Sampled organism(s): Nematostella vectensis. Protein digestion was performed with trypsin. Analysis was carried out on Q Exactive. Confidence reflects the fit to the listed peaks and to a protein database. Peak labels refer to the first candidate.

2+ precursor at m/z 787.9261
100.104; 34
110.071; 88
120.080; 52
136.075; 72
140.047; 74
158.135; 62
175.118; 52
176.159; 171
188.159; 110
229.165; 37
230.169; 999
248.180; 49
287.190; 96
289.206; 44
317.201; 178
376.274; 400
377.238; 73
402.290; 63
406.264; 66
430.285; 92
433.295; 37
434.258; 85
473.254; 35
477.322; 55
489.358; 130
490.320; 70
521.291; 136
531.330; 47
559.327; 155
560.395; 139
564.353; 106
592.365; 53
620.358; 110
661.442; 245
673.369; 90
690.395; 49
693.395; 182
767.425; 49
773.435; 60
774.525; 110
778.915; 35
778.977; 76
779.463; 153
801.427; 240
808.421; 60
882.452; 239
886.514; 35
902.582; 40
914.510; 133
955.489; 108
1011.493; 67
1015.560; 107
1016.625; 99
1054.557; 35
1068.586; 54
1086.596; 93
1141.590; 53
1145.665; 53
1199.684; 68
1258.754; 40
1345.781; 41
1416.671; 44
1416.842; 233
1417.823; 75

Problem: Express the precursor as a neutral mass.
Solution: Applying (m/z − 1.00728) × 2 yields 1573.838 Da.

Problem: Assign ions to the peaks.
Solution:
mz,ion
376.274,y1 +K[TMT6plex]
477.322,y2 +T
564.353,y3 +S
693.395,y4 +E
808.421,y5 +D
955.489,y6 +F
1054.557,y7 +V
1141.590,y8 +S
287.190,b1 +[TMT6plex]-G
434.258,b2 +F
521.291,b3 +S
620.358,b4 +V
767.425,b5 +F
882.452,b6 +D
1011.493,b7 +E
406.264,a2
592.365,a4
778.915,precursor-H2O++
120.080,imm F
230.169,whole tag

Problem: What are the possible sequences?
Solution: [TMT6plex]-GFSVFDESTK[TMT6plex]
Estimated probability: 0.99

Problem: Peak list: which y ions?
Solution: y1, y2, y3, y4, y5, y6, y7 and y8.

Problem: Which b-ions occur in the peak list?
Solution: b1, b2, b3, b4, b5, b6 and b7.